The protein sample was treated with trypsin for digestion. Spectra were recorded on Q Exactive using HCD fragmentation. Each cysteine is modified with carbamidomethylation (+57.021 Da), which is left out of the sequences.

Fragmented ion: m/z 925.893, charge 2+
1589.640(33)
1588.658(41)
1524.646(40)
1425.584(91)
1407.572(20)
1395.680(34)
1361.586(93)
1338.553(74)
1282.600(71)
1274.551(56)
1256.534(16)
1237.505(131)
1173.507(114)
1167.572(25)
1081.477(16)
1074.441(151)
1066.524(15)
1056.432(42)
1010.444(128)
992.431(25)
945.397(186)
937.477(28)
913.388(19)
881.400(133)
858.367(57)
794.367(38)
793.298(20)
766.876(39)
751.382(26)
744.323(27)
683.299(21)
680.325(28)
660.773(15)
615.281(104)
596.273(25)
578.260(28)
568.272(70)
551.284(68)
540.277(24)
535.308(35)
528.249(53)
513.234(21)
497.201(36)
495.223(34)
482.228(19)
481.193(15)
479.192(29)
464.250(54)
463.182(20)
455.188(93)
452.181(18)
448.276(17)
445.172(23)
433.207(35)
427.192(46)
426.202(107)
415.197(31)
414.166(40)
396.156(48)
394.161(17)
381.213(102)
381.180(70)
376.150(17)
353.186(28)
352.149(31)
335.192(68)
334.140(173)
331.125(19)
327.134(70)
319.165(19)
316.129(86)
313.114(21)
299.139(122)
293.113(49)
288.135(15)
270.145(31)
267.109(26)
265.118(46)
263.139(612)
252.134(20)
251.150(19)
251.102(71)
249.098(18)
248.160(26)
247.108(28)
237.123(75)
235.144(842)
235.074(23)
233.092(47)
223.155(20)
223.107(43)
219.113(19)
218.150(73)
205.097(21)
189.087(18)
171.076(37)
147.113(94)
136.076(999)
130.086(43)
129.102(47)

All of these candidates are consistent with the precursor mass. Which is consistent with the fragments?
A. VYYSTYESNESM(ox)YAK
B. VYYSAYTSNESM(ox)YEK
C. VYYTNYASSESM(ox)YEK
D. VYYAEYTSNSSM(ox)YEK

Answer A: VYYSTYESNESM(ox)YAK. Matched b and y fragment ions: 16 for A, 7 for B, 5 for C and 6 for D.

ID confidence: 99%
Peak labels: 129.102 (y1-H2O), 130.086 (y1-NH3), 136.076 (Imm-Y), 147.113 (y1), 218.150 (y2), 223.107 (internal YS-CO), 233.092 (internal YS-H2O), 235.074 (internal SM(ox)), 235.144 (a2), 237.123 (internal TY-CO), 247.108 (internal TY-H2O), 251.102 (internal YS), 263.139 (b2), 265.118 (internal TY), 293.113 (internal YE), 299.139 (internal YY-CO), 313.114 (internal ESN-H2O), 327.134 (internal YY), 331.125 (internal ESN), 334.140 (internal YST-H2O), 352.149 (internal YST), 376.150 (internal TYE-H2O), 381.213 (y3), 394.161 (internal TYE), 396.156 (internal YYS-H2O), 414.166 (internal YYS), 426.202 (b3), 464.250 (y4-CH4SO), 481.193 (internal STYE), 495.223 (b4-H2O), 513.234 (b4), 528.249 (y4), 551.284 (y5-CH4SO), 596.273 (b5-H2O), 615.281 (y5), 660.773 (y11-H2O++), 680.325 (y6-CH4SO), 744.323 (y6), 794.367 (y7-CH4SO), 858.367 (y7), 881.400 (y8-CH4SO), 945.397 (y8), 1010.444 (y9-CH4SO), 1056.432 (y9-H2O), 1074.441 (y9), 1173.507 (y10-CH4SO), 1237.505 (y10), 1274.551 (y11-CH4SO), 1338.553 (y11), 1361.586 (y12-CH4SO), 1407.572 (y12-H2O), 1425.584 (y12), 1524.646 (y13-CH4SO), 1588.658 (y13)
Probably mixed in: TSEHIDTESVTDSISTK (2+, m/z 925.44): 189.087 (b2), 248.160 (y2), 335.192 (y3), 448.276 (y4), 455.188 (b4), 535.308 (y5), 568.272 (b5), 683.299 (b6), 751.382 (y7), 913.388 (b8), 937.477 (y9), 1066.524 (y10), 1167.572 (y11), 1282.600 (y12), 1395.680 (y13)